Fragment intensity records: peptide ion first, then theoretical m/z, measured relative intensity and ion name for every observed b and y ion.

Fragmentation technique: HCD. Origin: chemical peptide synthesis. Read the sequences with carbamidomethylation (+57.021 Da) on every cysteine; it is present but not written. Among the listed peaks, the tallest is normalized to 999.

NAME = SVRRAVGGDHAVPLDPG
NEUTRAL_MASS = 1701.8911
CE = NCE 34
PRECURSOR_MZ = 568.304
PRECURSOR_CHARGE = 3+
 ProductMz     height        Ion
================================
   173.092        999        y2+
   288.119        180        y3+
   449.746        579       b9++
   498.256         70        y5+
   518.276        300      b10++
   553.794        629      b11++
   603.329        659      b12++
   651.855         80      b13++
   708.397         90      b14++
   765.910        599      b15++
   898.485         90        b9+
//

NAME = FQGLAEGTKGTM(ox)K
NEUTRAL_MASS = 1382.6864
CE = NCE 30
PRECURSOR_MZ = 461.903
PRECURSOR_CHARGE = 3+
 ProductMz     height        Ion
================================
   147.113        110        y1+
   276.134        330        b2+
   294.148         30        y2+
   333.156         80        b3+
   369.694        120       y7++
   395.196         20        y3+
   434.216        160       y8++
   452.217        170        y4+
   469.734        519       y9++
   517.277         30        b5+
   526.276        110      y10++
   545.780        130      b11++
   554.787        999      y11++
   580.312         90        y5+
   618.816        120      y12++
   619.298         90      b12++
   681.360         70        y6+
   738.381        370        y7+
   867.424        200        y8+
   938.461        290        y9+
//

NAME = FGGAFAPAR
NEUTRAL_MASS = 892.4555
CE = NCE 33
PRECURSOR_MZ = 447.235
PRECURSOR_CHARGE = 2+
 ProductMz     height        Ion
================================
   175.119        280        y1+
   205.097        509        b2+
   246.156         20        y2+
   262.119        749        b3+
   281.161         30       y5++
   333.156        120        b4+
   343.209        509        y3+
   414.246        679        y4+
   561.314        999        y5+
   632.352        210        y6+
   689.373        649        y7+
   746.394        969        y8+
//

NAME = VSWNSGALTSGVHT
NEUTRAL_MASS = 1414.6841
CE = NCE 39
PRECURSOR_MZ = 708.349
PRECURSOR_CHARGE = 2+
 ProductMz     height        Ion
================================
   120.066         10        y1+
   187.108        100        b2+
   257.124        999        y2+
   356.193         80        y3+
   413.214        150        y4+
   500.246        240        y5+
   601.294        240        y6+
   714.378        100        y7+
   785.415         50        y8+
   842.437        110        y9+
   929.469        130       y10+
  1043.512         90       y11+
  1229.591         20       y12+
//

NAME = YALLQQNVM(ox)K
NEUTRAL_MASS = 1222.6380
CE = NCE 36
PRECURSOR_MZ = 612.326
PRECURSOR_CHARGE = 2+
 ProductMz     height        Ion
================================
   147.113         70        y1+
   235.108        999        b2+
   294.148        220        y2+
   348.192        290        b3+
   382.192         20       y6++
   393.217         90        y3+
   438.734         20       y7++
   461.276         20        b4+
   507.260        150        y4+
   635.318        140        y5+
   763.377        200        y6+
   876.461        210        y7+
   989.545         80        y8+
  1060.582         40        y9+
//

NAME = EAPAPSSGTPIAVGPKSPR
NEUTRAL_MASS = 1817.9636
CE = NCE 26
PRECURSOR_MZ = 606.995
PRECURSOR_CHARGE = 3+
 ProductMz     height        Ion
================================
   201.087         40        b2+
   298.140         40        b3+
   369.177         50        b4+
   511.311         40      y10++
   561.835         10      y11++
   584.352         10        y5+
   590.346         70      y12++
   633.862        120      y13++
   641.373         30        y6+
   677.378        110      y14++
   725.904        999      y15++
   740.441         10        y7+
   761.423        100      y16++
   809.949        120      y17++
   811.478         10        y8+
  1021.615         40       y10+
//

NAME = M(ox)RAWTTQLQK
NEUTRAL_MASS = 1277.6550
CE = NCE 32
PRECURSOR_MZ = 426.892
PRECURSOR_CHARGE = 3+
 ProductMz     height        Ion
================================
   147.113        999        y1+
   188.094         30       b3++
   275.171        569        y2+
   281.134        160       b4++
   304.144        240        b2+
   309.184         40       y5++
   331.658         60       b5++
   375.181        549        b3+
   388.255        839        y3+
   452.748         80       y7++
   516.314        500        y4+
   561.260        919        b4+
   617.362        919        y5+
   662.308        330        b5+
   718.409        270        y6+
   763.356         70        b6+
   891.414         80        b7+
   904.489         30        y7+
//